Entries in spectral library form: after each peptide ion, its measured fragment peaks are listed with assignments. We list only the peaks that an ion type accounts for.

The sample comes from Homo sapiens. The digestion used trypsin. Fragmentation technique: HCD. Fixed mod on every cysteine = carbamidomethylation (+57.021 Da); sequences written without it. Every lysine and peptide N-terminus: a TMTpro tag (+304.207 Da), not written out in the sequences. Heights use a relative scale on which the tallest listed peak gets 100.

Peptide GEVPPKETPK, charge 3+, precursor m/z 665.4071
{305.213, 27%} "cleaved tag"
{451.318, 21%} "y1"
{463.280, 20%} "a2"
{491.277, 92%} "b2"
{548.371, 70%} "y2"
{562.351, 28%} "a3"
{590.345, 100%} "b3"
{649.419, 22%} "y3"
{659.404, 16%} "precursor-H2O^3"
{702.937, 75%} "y7^2"
{756.455, 19%} "PPKE internal"
{1404.865, 21%} "y7"
Chance of being right: 0.99

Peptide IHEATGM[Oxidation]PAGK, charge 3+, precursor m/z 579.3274
{278.182, 31%} "b2^2"
{305.213, 27%} "cleaved tag"
{338.719, 24%} "y4^2"
{342.703, 56%} "b3^2"
{378.222, 27%} "b4^2"
{390.302, 17%} "a1"
{418.297, 59%} "b1"
{419.740, 27%} "b5-H2O^2"
{448.250, 36%} "b6-H2O^2"
{451.319, 24%} "y1"
{457.256, 47%} "b6^2"
{508.340, 70%} "y2"
{527.361, 10%} "a2"
{530.773, 23%} "b7^2"
{555.356, 34%} "b2"
{557.992, 16%} "precursor-CH4SO^3"
{562.351, 13%} "y3-NH3"
{676.429, 100%} "y4"
{684.398, 24%} "b3"
{755.436, 10%} "b4"
{913.504, 17%} "b6"
Chance of being right: 0.99

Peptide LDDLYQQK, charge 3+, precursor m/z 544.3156
{136.075, 100%} "imm. Y"
{292.129, 6%} "YQ internal"
{305.213, 11%} "cleaved tag"
{418.297, 8%} "b1"
{451.319, 53%} "y1"
{533.324, 11%} "b2"
{562.350, 11%} "y2-NH3"
{579.377, 22%} "y2"
{648.351, 89%} "b3"
{690.408, 12%} "y3-NH3"
{707.435, 5%} "y3"
{733.440, 8%} "a4"
{761.434, 51%} "b4"
{924.497, 10%} "b5"
Chance of being right: 0.99

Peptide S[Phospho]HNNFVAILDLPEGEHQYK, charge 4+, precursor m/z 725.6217
{120.080, 19%} "imm. F"
{157.133, 18%} "AI-CO internal"
{185.128, 15%} "AI internal"
{256.151, 21%} "b2-H3PO4^2"
{313.172, 52%} "b3-H3PO4^2"
{342.202, 15%} "ILD internal"
{370.194, 100%} "b4-H3PO4^2"
{413.166, 11%} "PEGE internal"
{413.238, 13%} "AILD internal"
{419.182, 56%} "b4^2"
{443.727, 68%} "b5-H3PO4^2"
{451.318, 27%} "y1"
{492.716, 50%} "b5^2"
{493.261, 22%} "b6-H3PO4^2"
{511.293, 30%} "b2-H3PO4"
{528.779, 28%} "b7-H3PO4^2"
{533.285, 10%} "y6^2"
{542.249, 28%} "b6^2"
{577.768, 31%} "b7^2"
{614.382, 39%} "y2"
{646.332, 80%} "y8^2"
{702.874, 38%} "y9^2"
{742.440, 28%} "y3"
{760.387, 22%} "y10^2"
{816.929, 29%} "y11^2"
{873.471, 17%} "y12^2"
{879.498, 21%} "y4"
{908.989, 27%} "y13^2"
{1065.561, 11%} "y6"
{1291.656, 37%} "y8"
Chance of being right: 0.99

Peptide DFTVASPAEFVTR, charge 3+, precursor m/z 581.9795
{120.080, 37%} "imm. F"
{141.102, 17%} "PA-CO internal"
{157.097, 7%} "SP-CO internal"
{167.081, 7%} "SP-H2O internal"
{169.097, 17%} "PA internal"
{175.119, 17%} "y1"
{185.092, 7%} "SP internal"
{201.087, 6%} "AE internal"
{259.139, 10%} "y2-NH3"
{276.166, 7%} "y2"
{298.139, 23%} "PAE internal"
{305.213, 8%} "cleaved tag"
{348.154, 6%} "AEF internal"
{410.221, 21%} "y7^2"
{420.240, 46%} "b1"
{445.207, 10%} "PAEF internal"
{522.301, 26%} "y4"
{539.314, 9%} "a2"
{567.308, 44%} "b2"
{640.361, 9%} "a3"
{650.345, 67%} "b3-H2O"
{668.355, 100%} "b3"
{722.380, 49%} "y6"
{739.428, 8%} "a4"
{749.414, 6%} "b4-H2O"
{767.423, 38%} "b4"
{819.433, 95%} "y7"
{838.461, 17%} "b5"
{906.465, 42%} "y8"
{925.491, 7%} "b6"
{959.491, 10%} "y9-H2O"
{977.501, 36%} "y9"
Chance of being right: 0.99

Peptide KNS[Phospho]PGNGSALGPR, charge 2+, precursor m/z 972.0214
{175.118, 9%} "y1"
{305.214, 10%} "cleaved tag"
{312.166, 11%} "y3-NH3"
{329.192, 12%} "y3"
{442.275, 8%} "y4"
{657.366, 9%} "y7"
{737.513, 15%} "b1"
{771.408, 8%} "y8"
{851.555, 10%} "b2"
{920.578, 51%} "b3-H3PO4"
{923.031, 23%} "precursor-H3PO4^2"
{925.482, 90%} "y10"
{926.484, 100%} "y10+i"
Chance of being right: 0.99